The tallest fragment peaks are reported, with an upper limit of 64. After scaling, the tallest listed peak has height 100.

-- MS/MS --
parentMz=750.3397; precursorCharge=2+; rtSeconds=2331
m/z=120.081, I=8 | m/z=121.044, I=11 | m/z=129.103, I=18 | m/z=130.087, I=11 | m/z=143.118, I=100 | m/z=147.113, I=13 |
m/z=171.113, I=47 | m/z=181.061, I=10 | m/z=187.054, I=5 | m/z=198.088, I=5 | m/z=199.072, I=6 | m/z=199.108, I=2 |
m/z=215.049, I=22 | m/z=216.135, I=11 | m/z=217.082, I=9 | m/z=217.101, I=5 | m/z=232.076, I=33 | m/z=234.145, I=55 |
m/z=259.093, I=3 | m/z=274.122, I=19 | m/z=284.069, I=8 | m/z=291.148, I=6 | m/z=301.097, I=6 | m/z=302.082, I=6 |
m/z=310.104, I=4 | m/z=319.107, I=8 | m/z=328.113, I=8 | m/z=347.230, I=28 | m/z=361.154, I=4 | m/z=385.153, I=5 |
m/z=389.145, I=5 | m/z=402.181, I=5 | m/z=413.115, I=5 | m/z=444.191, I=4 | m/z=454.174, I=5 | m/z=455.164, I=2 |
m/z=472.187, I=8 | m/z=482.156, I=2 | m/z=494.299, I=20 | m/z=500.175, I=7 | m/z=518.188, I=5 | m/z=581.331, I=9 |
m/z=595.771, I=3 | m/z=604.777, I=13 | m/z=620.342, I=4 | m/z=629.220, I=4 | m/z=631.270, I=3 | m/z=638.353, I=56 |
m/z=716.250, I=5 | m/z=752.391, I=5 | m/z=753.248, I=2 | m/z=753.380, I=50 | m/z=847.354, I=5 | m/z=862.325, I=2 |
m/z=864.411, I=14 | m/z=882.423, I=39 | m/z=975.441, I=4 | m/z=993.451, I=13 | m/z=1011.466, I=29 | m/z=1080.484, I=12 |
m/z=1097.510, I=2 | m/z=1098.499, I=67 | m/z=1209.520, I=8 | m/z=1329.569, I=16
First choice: IC(cam)QSEEN(deam)GSFLSK, 0.99
Modified residues: carbamidomethylation on C2 and deamidation on N7 | Precursor error: +2.6 ppm | Observed mass: 1498.665 Da | Residues whose order the peaks leave open: I1-C2
Interpreted peaks:
  1098.50 y10
  638.35 y6
  234.15 y2
  753.38 y7
  882.42 y8
  1011.47 y9
  347.23 y3
  494.30 y4
  274.12 b2
  129.10 y1-H2O
  864.41 y8-H2O
  993.45 y9-H2O
  147.11 y1
  604.78 y11-H2O^2
  1080.48 y10-H2O
  216.14 y2-H2O
  130.09 y1-NH3
  581.33 y5
  217.08 int(SE)
  1209.52 y11-NH3
  472.19 b4-NH3
  120.08 imm F
  199.07 int(SE-H2O)
  402.18 b3
  385.15 b3-NH3
  620.34 y6-H2O
  259.09 int(EE)
  862.33 b7

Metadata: Species of origin: Homo sapiens. Fragmentation type: HCD.